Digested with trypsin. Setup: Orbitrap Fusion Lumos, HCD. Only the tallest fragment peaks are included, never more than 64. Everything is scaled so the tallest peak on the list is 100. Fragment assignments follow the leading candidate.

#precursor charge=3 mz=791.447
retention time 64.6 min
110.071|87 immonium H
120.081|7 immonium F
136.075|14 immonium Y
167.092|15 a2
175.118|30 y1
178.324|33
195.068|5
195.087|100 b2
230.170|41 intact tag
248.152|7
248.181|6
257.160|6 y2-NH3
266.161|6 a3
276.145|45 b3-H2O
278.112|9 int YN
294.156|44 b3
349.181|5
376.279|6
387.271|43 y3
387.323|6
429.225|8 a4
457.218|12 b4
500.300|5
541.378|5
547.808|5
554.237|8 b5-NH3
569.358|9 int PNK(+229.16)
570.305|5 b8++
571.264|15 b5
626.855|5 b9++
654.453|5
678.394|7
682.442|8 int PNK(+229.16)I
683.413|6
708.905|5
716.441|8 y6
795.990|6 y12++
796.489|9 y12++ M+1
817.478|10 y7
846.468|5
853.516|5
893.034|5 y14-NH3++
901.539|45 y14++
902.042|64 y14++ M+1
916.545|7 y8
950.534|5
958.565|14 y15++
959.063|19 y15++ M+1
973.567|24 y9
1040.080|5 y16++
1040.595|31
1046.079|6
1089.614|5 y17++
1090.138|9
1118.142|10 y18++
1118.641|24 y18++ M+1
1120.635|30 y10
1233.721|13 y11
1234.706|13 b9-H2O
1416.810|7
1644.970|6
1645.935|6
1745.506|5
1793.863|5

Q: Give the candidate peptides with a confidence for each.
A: HGVYNPNK(+229.16)IFGVTTLDIVR
Confidence: firm

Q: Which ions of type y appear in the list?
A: y1, y3, y6, y7, y8, y9, y10, y11, y12, y14, y15, y16, y17 and y18.